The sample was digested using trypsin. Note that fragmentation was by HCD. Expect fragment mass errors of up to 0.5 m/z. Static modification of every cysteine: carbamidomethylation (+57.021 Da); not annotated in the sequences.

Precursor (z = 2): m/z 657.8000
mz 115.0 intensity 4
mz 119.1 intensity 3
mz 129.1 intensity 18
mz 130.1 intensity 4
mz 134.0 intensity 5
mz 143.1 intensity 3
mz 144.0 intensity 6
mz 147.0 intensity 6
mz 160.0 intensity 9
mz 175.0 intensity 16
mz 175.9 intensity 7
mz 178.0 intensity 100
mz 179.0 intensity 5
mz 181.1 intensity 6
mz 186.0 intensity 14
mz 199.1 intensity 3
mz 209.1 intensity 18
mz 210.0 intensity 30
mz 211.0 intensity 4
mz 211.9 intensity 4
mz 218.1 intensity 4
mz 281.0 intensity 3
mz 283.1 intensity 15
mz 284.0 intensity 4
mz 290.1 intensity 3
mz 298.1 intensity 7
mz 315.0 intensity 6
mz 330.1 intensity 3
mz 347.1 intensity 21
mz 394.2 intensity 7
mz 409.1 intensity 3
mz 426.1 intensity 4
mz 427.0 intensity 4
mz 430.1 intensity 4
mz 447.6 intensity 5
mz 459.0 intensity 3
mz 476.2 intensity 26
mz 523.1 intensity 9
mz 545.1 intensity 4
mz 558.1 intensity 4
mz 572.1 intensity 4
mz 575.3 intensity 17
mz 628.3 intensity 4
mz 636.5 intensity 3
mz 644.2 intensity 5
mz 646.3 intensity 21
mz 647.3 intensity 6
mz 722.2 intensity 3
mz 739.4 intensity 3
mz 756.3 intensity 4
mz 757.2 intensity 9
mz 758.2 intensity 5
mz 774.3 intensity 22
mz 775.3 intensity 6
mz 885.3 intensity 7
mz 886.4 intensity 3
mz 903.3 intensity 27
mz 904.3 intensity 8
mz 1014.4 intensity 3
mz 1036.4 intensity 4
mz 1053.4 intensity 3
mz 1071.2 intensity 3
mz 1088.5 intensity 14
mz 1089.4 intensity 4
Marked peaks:
175.0  y1 +R
290.1  y2 +D
347.1  y3 +G
476.2  y4 +E
575.3  y5 +V
646.3  y6 +A
774.3  y7 +Q
903.3  y8 +E
1088.5  y10 +GQ
330.1  y3-NH3
558.1  y5-NH3
628.3  y6-H2O
756.3  y7-H2O
757.2  y7-NH3
885.3  y8-H2O
1014.4  y9-NH3
209.1  b2-H2O
394.2  b4-H2O
523.1  b5-H2O
722.2  b7-H2O
199.1  a2
647.3  y6 13C
758.2  y7-NH3 13C
775.3  y7 13C
904.3  y8 13C
1089.4  y10 13C
Proposed sequence: EPGQEQAVEGDR 0.99
Theoretical neutral mass: 1313.5848 Da | Error: +0.5 ppm | Share of listed intensity explained: 45% | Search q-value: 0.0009